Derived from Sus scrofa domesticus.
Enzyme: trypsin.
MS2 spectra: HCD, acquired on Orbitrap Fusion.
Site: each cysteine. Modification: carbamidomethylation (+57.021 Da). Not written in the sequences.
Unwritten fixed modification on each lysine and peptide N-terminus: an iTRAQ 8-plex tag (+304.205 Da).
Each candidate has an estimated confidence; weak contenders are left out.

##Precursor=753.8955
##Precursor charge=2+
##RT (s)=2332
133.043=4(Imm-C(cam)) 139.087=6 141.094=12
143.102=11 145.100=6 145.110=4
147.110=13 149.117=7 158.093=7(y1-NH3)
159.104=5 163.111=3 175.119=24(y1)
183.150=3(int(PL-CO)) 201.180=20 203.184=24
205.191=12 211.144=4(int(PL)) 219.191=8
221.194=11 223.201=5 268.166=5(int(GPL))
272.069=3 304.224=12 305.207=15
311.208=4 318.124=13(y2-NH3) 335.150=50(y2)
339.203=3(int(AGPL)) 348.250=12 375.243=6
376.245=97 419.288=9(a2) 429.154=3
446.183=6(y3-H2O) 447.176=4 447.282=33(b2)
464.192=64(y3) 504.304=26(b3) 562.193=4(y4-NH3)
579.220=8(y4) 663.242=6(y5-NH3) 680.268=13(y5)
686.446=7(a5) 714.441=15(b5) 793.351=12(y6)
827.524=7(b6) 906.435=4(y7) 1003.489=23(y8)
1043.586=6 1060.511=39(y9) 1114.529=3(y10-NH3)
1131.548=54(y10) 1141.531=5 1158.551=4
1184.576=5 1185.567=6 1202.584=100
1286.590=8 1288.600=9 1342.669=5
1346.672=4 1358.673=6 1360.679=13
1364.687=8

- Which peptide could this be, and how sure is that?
  AAGPLLTDECR
Reliability: 99%

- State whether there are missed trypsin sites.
  Zero.

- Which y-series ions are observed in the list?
  y1, y2, y3, y4, y5, y6, y7, y8, y9 and y10.